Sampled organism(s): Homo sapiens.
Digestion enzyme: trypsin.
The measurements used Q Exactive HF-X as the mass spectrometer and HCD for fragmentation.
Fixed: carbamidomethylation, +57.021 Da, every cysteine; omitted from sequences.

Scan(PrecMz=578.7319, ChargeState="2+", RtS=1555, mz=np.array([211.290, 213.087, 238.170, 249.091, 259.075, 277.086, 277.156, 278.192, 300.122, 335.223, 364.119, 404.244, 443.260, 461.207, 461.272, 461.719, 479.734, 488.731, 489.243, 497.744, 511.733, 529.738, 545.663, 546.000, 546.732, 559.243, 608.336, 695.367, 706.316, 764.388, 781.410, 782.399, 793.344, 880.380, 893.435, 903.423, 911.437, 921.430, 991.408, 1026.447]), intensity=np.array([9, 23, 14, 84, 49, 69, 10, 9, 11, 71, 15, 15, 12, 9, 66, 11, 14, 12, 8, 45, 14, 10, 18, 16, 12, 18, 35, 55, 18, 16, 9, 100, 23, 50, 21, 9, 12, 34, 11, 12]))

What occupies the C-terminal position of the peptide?
K, lysine.

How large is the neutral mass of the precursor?
Using (m/z − 1.00728) × 2, the mass is 1155.449 Da.

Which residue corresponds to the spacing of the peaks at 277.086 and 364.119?
The spacing comes out at 87.033. That corresponds to serine (S), residue mass 87.032.

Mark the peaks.
- y2, 238.170
- y3, 335.223
- y5, 559.243
- y6, 706.316
- y7, 793.344
- y8, 880.380
- b2, 277.086
- b3, 364.119
- y4-H3PO4, 404.244
- y5-H3PO4, 461.272
- y6-H3PO4, 608.336
- y7-H3PO4, 695.367
- y8-H3PO4, 782.399
- y9-H3PO4, 911.437
- y9-H2O, 991.408
- b2-CH4SO, 213.087
- b2-H2O, 259.075
- b3-CH4SO, 300.122
- a2, 249.091
- p-H3PO4++, 529.738
- p-CH4SO++, 546.732

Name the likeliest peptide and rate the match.
- M(+15.99)ESSFGS(+79.97)PSK(+4.03) 99%

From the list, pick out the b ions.
b2 and b3.

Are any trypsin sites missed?
No site was missed.

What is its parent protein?
Activating transcription factor 7-interacting protein 1 (ATF7IP, Q6VMQ6), residues 471 to 480.

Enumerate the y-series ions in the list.
y2, y3, y5, y6, y7 and y8.